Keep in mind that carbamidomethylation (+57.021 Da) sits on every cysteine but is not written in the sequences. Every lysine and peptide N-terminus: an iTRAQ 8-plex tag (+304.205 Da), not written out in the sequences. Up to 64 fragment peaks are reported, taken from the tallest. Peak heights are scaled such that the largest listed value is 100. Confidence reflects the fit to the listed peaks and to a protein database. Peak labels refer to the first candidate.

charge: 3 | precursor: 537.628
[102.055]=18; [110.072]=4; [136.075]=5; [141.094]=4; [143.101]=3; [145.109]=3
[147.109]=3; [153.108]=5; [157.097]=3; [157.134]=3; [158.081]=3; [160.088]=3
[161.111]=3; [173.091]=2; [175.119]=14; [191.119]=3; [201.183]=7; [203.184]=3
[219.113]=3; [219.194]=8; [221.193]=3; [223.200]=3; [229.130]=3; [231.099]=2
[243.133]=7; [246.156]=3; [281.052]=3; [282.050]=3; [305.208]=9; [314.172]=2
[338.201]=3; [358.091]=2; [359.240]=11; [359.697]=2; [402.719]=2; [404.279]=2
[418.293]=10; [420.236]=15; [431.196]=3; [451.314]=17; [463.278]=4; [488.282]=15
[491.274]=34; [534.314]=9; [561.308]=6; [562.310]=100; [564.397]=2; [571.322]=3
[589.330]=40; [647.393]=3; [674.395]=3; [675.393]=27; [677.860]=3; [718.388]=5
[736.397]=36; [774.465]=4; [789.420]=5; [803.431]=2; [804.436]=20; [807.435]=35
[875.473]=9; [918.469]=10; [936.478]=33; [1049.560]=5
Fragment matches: [(175.12, "y1"), (246.16, "y2"), (359.24, "y3"), (488.28, "y4"), (589.33, "y5"), (736.40, "y6"), (807.44, "y7"), (936.48, "y8"), (1049.56, "y9"), (420.24, "b1"), (491.27, "b2"), (562.31, "b3"), (675.39, "b4"), (804.44, "b5"), (875.47, "b6"), (229.13, "y2-NH3"), (571.32, "y5-H2O"), (718.39, "y6-H2O"), (359.70, "y6-H2O++"), (789.42, "y7-H2O"), (918.47, "y8-H2O"), (463.28, "a2"), (534.31, "a3"), (191.12, "internal-AF-CO"), (219.11, "internal-AF"), (231.10, "internal-TE"), (243.13, "internal-IE"), (314.17, "internal-AIE"), (102.06, "E immonium")]
Rank 1: DAAIEAFTELAR (near certain, 99%)
PTMs: only the fixed ones; Molecular formula: C64[13C]7H115N18[15N]O23; Backbone bonds with an ion: 11 of 11; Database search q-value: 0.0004; Source protein: Uncharacterized protein (PHATR_46843, B5Y3Y3); Location: 289-300; Neutral mass: 1609.862 Da; Residues the ladder does not order: none

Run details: This sample is of Phaeodactylum tricornutum origin. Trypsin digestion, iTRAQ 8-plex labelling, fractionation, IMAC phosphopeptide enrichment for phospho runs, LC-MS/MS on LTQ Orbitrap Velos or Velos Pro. Sample details: material: cells. Peptides were produced with trypsin as the protease. Instrument for these spectra: LTQ Orbitrap Velos.